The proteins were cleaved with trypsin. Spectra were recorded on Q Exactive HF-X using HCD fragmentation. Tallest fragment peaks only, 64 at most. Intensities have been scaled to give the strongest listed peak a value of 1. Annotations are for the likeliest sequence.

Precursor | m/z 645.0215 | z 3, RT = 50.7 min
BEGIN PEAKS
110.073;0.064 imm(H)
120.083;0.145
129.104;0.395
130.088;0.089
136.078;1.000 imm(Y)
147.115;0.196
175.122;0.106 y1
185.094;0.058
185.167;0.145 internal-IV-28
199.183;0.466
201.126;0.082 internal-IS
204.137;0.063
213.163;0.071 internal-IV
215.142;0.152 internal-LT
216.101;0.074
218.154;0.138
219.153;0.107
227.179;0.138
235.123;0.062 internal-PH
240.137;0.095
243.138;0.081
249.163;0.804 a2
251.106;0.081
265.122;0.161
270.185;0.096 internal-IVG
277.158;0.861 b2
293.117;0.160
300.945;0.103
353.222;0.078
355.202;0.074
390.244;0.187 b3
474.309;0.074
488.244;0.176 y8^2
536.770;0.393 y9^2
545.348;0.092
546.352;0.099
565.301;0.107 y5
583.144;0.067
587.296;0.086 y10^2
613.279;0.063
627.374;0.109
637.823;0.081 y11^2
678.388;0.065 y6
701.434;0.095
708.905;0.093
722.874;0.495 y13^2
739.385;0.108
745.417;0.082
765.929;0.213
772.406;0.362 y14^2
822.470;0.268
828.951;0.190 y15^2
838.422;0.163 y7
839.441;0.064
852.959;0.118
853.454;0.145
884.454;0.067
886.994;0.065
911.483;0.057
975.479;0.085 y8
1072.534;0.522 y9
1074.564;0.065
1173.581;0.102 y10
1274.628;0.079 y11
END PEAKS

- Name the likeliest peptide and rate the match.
  LYIVGLTTPHC[Carbamidomethyl]ISTTTR
Certainty: firm

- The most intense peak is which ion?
  The signal at m/z 136.078 corresponds to imm(Y), namely the immonium ion of tyrosine.

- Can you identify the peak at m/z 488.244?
  The annotation at m/z 488.244 is y8^2, which stands for the last 8 residues (HCISTTTR), charge 2+.

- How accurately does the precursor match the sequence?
  The m/z should be 645.0119 in theory, so the error is +14.9 ppm.

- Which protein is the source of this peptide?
  Cysteine hydrolase family protein (RAK27_04405, A0AAW9JQV2, Carnobacterium maltaromaticum), residues 110 to 126.